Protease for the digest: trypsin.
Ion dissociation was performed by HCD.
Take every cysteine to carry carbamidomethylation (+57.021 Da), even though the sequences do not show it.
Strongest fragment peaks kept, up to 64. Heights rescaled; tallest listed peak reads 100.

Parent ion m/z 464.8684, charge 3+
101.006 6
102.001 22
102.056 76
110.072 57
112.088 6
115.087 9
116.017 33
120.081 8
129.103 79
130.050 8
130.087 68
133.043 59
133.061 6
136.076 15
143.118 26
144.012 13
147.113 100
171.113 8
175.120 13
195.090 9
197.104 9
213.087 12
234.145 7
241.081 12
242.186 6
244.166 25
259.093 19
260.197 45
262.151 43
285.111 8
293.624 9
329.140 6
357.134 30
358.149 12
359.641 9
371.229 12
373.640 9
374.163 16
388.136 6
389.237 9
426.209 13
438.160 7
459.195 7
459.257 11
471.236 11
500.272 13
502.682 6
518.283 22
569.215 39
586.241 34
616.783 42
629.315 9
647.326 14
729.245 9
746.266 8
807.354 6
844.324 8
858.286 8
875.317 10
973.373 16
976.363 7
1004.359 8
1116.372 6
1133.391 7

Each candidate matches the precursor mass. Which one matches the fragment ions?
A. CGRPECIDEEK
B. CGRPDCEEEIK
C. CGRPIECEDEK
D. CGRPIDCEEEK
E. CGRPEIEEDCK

The peptide is CGRPDCEEEIK (B). Counting the matched b and y ions gives 3 for A, 17 for B, 3 for C, 3 for D and 3 for E.

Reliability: 99%
Annotated peaks: 147.113 (y1 +K), 260.197 (y2 +I), 389.237 (y3 +E), 518.283 (y4 +E), 647.326 (y5 +E), 807.354 (y6 +C), 616.783 (y10 2+), 374.163 (b3 +CGR), 586.241 (b5 +PD), 293.624 (b5 2+), 746.266 (b6 +C), 373.640 (b6 2+), 875.317 (b7 +E), 438.160 (b7 2+), 1004.359 (b8 +E), 502.682 (b8 2+), 1133.391 (b9 +E), 129.103 (y1-H2O), 130.087 (y1-NH3), 242.186 (y2-H2O), 371.229 (y3-H2O), 500.272 (y4-H2O), 629.315 (y5-H2O), 357.134 (b3-NH3), 569.215 (b5-NH3), 285.111 (b5-NH3 2+), 729.245 (b6-NH3), 858.286 (b7-NH3), 1116.372 (b9-NH3), 133.043 (a1), 976.363 (a8), 459.195 (p-NH3 3+), 213.087 (PD internal), 241.081 (EE-H2O internal), 259.093 (EE internal), 388.136 (EEE internal), 426.209 (GRPD internal), 102.056 (imm. E), 112.088 (imm. R-NH3)